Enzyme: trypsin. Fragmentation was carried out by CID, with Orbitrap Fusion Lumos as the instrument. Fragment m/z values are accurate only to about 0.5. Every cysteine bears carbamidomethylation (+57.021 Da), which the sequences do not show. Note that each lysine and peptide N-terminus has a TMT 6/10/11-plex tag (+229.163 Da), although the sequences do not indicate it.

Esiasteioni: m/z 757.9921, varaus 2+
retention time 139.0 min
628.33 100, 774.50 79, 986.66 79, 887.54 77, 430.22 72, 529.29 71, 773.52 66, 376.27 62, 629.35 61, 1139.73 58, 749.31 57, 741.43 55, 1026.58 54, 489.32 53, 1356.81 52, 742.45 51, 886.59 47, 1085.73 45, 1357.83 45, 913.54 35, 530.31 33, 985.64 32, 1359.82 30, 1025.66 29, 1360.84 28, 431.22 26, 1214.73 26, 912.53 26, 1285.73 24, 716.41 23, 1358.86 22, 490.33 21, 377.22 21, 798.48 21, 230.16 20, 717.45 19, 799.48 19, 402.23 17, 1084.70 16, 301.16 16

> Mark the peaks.
y1 at 376.27 | y2 at 489.32 | y4 at 799.48 | y5 at 912.53 | y6 at 1025.66 | b1 at 377.22 | b2 at 490.33 | b4 at 716.41 | b6 at 1026.58 | b7 at 1139.73 | parent-H2O++ at 749.31

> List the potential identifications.
FLLLFYLK [fairly high]

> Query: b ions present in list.
b1, b2, b4, b6 and b7.